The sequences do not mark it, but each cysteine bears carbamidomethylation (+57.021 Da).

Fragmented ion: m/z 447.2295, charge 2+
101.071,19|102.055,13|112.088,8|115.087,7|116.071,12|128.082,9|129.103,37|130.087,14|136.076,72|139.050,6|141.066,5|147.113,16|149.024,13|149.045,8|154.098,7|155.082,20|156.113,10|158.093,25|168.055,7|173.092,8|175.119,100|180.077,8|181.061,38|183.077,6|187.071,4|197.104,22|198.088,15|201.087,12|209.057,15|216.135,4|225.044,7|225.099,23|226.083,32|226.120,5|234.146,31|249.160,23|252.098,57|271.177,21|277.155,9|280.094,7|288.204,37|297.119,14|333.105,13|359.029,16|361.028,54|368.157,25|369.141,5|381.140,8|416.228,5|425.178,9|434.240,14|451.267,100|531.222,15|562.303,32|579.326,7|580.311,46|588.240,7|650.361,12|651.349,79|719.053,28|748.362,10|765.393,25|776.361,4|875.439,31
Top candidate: QNAEYLR (prob. 0.99)
Modifications: none
Molecular formula: C38H60N12O13
Error: +4.7 ppm
Matched intensity: 55%
From protein: Lipoprotein (FUT82_07175, A0A0B7GTN9)
Location: 115-121
Order taken from the database: none
Identified fragments:
101.071,19 <a1>|102.055,13 <imm. E>|112.088,8 <imm. R-NH3>|115.087,7 <none>|116.071,12 <none>|128.082,9 <none>|129.103,37 <none>|130.087,14 <none>|136.076,72 <imm. Y>|139.050,6 <none>|141.066,5 <none>|147.113,16 <none>|149.024,13 <none>|149.045,8 <none>|154.098,7 <none>|155.082,20 <none>|156.113,10 <none>|158.093,25 <y1-NH3>|168.055,7 <none>|173.092,8 <int(AE-CO)>|175.119,100 <y1>|180.077,8 <none>|181.061,38 <none>|183.077,6 <int(AE-H2O)>|187.071,4 <none>|197.104,22 <none>|198.088,15 <none>|201.087,12 <int(AE)>|209.057,15 <none>|216.135,4 <none>|225.044,7 <none>|225.099,23 <b2-H2O>|226.083,32 <b2-NH3>|226.120,5 <none>|234.146,31 <none>|249.160,23 <int(YL-CO)>|252.098,57 <none>|271.177,21 <y2-NH3>|277.155,9 <int(YL)>|280.094,7 <none>|288.204,37 <y2>|297.119,14 <b3-NH3>|333.105,13 <none>|359.029,16 <none>|361.028,54 <none>|368.157,25 <none>|369.141,5 <none>|381.140,8 <none>|416.228,5 <none>|425.178,9 <b4-H2O>|434.240,14 <y3-NH3>|451.267,100 <y3>|531.222,15 <none>|562.303,32 <y4-H2O>|579.326,7 <none>|580.311,46 <y4>|588.240,7 <b5-H2O>|650.361,12 <none>|651.349,79 <y5>|719.053,28 <none>|748.362,10 <y6-NH3>|765.393,25 <y6>|776.361,4 <none>|875.439,31 <none>

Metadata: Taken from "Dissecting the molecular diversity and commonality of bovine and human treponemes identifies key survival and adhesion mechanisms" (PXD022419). Sample conditions: material: cell pellet. Cleaved with trypsin. Measured on Q Exactive.